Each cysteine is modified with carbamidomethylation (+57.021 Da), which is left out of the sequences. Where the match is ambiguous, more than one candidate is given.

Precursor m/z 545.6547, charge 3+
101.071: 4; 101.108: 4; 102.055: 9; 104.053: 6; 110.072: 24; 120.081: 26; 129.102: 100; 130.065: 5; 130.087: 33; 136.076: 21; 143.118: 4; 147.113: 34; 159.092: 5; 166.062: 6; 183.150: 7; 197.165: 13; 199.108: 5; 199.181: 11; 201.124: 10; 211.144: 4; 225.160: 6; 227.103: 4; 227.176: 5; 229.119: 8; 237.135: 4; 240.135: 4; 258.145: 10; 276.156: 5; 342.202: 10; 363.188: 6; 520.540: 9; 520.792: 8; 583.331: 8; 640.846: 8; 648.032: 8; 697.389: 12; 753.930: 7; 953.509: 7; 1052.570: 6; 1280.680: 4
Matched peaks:
101.11 a(1)
102.06 imm. E
129.10 y(1)-H2O
130.09 y(1)-NH3
136.08 imm. Y
147.11 y(1)
225.16 b(2)-NH3
258.15 y(2)-H2O
276.16 y(2)
342.20 int. LLD
363.19 y(3)
583.33 y(10)^2
640.85 y(11)^2
697.39 y(12)^2
753.93 y(13)^2
953.51 y(8)
1052.57 y(9)
1280.68 y(11)
Likeliest peptide: KLLDIVARSLYSEK
Match confidence: 99%
Theoretical neutral mass: 1633.9403 Da
Mass error: +1.2 ppm
Backbone bonds with an ion: 9 of 13
Species: Mus musculus
Residues whose order the peaks leave open: A7-Y11

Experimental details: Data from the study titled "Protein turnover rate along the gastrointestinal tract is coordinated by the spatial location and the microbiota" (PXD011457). Derived from Mus musculus. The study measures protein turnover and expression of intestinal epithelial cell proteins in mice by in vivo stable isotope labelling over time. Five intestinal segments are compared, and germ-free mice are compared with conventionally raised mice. The sample: fraction: SAX fraction pH 3. The sample was digested using trypsin. The technique used to fragment the peptides was HCD.